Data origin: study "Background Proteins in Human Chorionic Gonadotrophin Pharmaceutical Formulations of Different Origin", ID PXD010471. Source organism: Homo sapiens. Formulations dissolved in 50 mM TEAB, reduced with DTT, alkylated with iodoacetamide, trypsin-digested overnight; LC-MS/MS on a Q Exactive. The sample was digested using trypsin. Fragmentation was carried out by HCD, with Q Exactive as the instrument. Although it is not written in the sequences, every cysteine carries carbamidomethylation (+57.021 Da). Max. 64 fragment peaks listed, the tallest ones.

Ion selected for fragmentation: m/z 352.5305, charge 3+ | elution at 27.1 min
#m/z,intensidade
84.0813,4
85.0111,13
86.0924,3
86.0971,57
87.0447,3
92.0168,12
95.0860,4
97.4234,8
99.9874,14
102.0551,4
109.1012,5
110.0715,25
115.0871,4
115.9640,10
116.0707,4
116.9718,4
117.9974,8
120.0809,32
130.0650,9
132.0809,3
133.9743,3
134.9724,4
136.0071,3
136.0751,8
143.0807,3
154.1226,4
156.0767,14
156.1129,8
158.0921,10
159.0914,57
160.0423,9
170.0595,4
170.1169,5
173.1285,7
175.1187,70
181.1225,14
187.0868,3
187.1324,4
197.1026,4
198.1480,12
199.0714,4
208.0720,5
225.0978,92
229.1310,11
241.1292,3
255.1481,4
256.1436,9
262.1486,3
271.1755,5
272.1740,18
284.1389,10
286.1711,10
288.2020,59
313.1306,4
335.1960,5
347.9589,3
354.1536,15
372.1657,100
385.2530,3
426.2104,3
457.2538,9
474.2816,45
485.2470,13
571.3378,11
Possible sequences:
#1 SHFLPWIR: 0.99
Chemical formula: C52H74N14O10
Precursor mass error: -1.5 ppm
Share of listed intensity explained: 70%
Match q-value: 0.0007
Protein: Urokinase-type plasminogen activator (PLAU, P00749)
Species: Homo sapiens
Neutral mass: 1054.570 Da
Peptide ends: one end was not made by the enzyme
Assigned peaks:
mz,ion
372.1657,b3
225.0978,b2
175.1187,y1
288.2020,y2
159.0914,imm. W
86.0971,imm. L/I
474.2816,y3
120.0809,imm. F
110.0715,imm. H
354.1536,b3-H2O
485.2470,b4
229.1310,y3-NH3²⁺
571.3378,y4
286.1711,y4²⁺
158.0921,y1-NH3
284.1389,internal-PW
256.1436,internal-PW-CO
457.2538,y3-NH3
271.1755,y2-NH3
197.1026,a2